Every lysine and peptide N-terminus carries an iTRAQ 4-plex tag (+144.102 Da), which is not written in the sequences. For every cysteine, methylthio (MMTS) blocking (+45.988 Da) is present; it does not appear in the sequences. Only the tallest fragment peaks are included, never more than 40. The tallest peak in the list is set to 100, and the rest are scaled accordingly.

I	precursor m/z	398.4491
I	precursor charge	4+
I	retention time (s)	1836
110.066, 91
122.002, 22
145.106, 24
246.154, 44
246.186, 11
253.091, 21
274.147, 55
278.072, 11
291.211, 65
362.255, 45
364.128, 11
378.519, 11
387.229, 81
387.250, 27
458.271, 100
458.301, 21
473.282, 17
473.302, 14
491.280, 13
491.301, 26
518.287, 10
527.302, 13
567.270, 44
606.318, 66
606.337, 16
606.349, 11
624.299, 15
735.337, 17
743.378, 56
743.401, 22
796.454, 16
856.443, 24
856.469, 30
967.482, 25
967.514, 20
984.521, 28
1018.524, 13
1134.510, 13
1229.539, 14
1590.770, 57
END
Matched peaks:
- 458.271: b3
- 387.229: b2
- 606.318: y4
- 291.211: y1
- 743.378: y5
- 274.147: b1
- 362.255: y2
- 567.270: y8^2
- 246.154: y3^2
- 856.469: y6
- 984.521: y7
- 491.301: y3
- 967.482: y7-NH3
- 253.091: int. HD
- 473.282: y3-H2O
- 735.337: b5
- 1229.539: b9
- 378.519: y8^3
Likeliest peptide: ELACQIHDEAK
Certainty: 0.99
Next best: none
Modifications: only the fixed ones
Formula: C61[13C]6H111N17[15N]2O21S2
Calculated mass: 1589.7785 Da
Share of listed intensity explained: 61%
Cleavages seen: 10 of 10
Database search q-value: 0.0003
Order not shown by the fragments: none

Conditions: Sample species: Arabidopsis thaliana. Recorded for this sample: material: root; fraction: SCX fraction 48. Digestion of the proteins employed trypsin. The mass spectrometer was TripleTOF 5600.